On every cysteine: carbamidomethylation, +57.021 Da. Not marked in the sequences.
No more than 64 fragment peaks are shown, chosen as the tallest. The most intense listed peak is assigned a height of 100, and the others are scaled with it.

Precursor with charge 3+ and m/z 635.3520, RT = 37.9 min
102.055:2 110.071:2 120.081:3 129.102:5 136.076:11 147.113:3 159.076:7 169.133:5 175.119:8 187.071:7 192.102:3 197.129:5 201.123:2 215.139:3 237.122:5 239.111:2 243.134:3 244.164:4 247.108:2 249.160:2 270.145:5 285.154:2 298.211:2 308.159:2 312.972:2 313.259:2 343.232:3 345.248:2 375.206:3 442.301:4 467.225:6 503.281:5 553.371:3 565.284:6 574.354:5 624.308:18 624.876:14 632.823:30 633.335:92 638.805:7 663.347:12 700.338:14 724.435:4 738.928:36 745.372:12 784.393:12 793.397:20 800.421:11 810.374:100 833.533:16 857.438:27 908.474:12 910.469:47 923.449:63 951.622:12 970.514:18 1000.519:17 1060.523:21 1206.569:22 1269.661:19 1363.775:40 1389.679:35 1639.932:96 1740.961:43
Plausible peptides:
- YTYLDTTGRPVLVLHR [very high]
Mods: none | Calculated mass: 1903.0316 Da | Explained intensity: 28% | Cleavages seen: 8 of 15 | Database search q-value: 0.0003 | Observed mass: 1903.034 Da | Order taken from the database: T7-R9, P10-H15
Annotated peaks: 110.071 = imm(H) | 136.076 = imm(Y) | 175.119 = y_1 | 237.122 = a_2 | 247.108 = b_2-H2O | 574.354 = y_10++ | 624.876 = y_11++ | 738.928 = y_13++ | 833.533 = y_7 | 1363.775 = y_12 | 1639.932 = y_14 | 1740.961 = y_15

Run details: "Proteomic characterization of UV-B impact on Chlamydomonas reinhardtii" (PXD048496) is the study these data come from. Sample: Chlamydomonas reinhardtii. Sample details: material: cells, membrane-enriched pellet; treatment: UV-B; time: 16 h; medium: High Salt Medium. Protease used: trypsin. Spectra from Q Exactive HF.